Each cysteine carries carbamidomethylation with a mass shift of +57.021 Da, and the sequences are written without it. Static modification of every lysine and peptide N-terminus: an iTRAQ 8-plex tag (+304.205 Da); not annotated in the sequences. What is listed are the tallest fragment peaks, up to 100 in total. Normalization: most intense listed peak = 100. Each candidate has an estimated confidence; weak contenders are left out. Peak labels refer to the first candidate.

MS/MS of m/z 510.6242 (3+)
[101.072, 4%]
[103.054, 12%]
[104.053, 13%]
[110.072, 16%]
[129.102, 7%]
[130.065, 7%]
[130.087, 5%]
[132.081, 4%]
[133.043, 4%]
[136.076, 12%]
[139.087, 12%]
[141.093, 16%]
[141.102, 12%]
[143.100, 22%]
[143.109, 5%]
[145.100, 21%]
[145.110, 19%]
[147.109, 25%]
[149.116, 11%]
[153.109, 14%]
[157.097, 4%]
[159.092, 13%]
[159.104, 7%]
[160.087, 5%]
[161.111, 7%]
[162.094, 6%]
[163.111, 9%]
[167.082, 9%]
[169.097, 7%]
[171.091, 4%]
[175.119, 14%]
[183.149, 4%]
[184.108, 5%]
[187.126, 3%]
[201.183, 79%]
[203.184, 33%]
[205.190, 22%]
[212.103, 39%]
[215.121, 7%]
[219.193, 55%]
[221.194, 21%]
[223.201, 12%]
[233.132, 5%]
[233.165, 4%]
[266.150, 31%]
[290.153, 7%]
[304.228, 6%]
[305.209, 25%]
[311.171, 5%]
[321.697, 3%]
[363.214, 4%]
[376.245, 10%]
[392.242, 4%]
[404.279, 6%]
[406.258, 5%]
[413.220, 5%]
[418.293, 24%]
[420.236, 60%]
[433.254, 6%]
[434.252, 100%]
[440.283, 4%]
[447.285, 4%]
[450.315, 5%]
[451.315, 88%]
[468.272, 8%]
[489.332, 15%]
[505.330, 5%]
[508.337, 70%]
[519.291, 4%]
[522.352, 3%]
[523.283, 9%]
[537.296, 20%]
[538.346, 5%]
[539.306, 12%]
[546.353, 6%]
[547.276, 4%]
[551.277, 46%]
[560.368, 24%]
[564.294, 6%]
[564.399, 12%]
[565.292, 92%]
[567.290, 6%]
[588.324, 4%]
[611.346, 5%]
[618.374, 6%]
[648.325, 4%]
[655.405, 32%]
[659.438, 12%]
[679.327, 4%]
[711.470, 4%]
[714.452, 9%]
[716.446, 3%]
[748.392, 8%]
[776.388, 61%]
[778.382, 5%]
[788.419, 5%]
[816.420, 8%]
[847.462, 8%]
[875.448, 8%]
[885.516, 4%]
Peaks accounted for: 434.252: b1; 565.292: b2; 451.315: y1; 508.337: y2; 776.388: b4; 655.405: y3; 305.209: whole tag; 537.296: a2; 104.053: immonium M; 748.392: a4; 847.462: a5; 875.448: b5; 406.258: a1; 311.171: int(PNV); 547.276: b2-H2O
First choice: EMPNVFGK
Confidence in the match: 0.98
Formula: C55[13C]14H112N16[15N]2O18S | Calculated mass: 1528.8533 Da | Precursor mass error: -1.7 ppm | Matched intensity: 35% | Backbone bonds with an ion: 6 of 7 | From protein: EH domain-containing protein 1 (EHD1, Q9H4M9) | Residues whose order the peaks leave open: P3-N4

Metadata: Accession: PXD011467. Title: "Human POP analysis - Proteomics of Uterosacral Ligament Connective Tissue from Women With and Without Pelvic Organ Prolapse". Biological source: Homo sapiens. Tissue ground in liquid nitrogen, extracted in SDS/DTT/Tris buffer at 95 °C with sonication, tryptic digestion, iTRAQ labelling, LC-MS/MS on a Q Exactive. Sample conditions: material: uterosacral ligament connective tissue. The proteins were cleaved with trypsin. Which instrument? Q Exactive.